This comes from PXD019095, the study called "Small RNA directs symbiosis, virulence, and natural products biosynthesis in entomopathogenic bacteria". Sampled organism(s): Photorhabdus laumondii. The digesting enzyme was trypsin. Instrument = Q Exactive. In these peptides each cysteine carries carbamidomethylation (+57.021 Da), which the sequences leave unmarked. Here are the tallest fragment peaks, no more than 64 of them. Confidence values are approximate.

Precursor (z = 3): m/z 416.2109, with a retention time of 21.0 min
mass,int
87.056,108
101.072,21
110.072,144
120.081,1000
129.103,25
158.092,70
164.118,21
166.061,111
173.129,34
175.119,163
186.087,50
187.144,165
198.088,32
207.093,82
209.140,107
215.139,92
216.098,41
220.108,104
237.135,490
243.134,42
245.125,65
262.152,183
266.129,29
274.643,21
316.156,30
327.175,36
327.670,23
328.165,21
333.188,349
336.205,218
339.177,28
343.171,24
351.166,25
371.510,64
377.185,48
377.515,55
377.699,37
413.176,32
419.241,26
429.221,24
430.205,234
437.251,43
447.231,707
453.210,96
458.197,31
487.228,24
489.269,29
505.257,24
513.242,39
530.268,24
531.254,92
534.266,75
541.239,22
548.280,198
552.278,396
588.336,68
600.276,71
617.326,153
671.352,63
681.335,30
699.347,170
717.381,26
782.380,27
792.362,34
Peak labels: 175.12 -> y1, 262.15 -> y2, 333.19 -> y3, 447.23 -> y4, 548.28 -> y5, 274.64 -> y5^2+, 237.14 -> b2, 336.21 -> b3, 437.25 -> b4, 552.28 -> b5, 699.35 -> b6, 158.09 -> y1-NH3, 245.13 -> y2-NH3, 429.22 -> y4-H2O, 430.21 -> y4-NH3, 530.27 -> y5-H2O, 531.25 -> y5-NH3, 266.13 -> y5-NH3^2+, 792.36 -> y7-H2O, 419.24 -> b4-H2O, 534.27 -> b5-H2O, 681.34 -> b6-H2O, 782.38 -> b7-H2O, 209.14 -> a2, 671.35 -> a6, 186.09 -> internal-NA, 198.09 -> internal-TN-H2O, 216.10 -> internal-TN, 316.16 -> internal-VTD, 453.21 -> internal-HVTD, 87.06 -> immonium N, 110.07 -> immonium H, 120.08 -> immonium F
Candidate: VHVTDFTNASR 0.99
Modified residues: none
Formula: C53H83N17O18
Calculated monoisotopic mass: 1245.6102 Da
Error: +0.5 ppm
Intensity explained: 77%
From protein: Glycerol kinase (glpK, Q7MYB6)
Protein's organism: Photorhabdus laumondii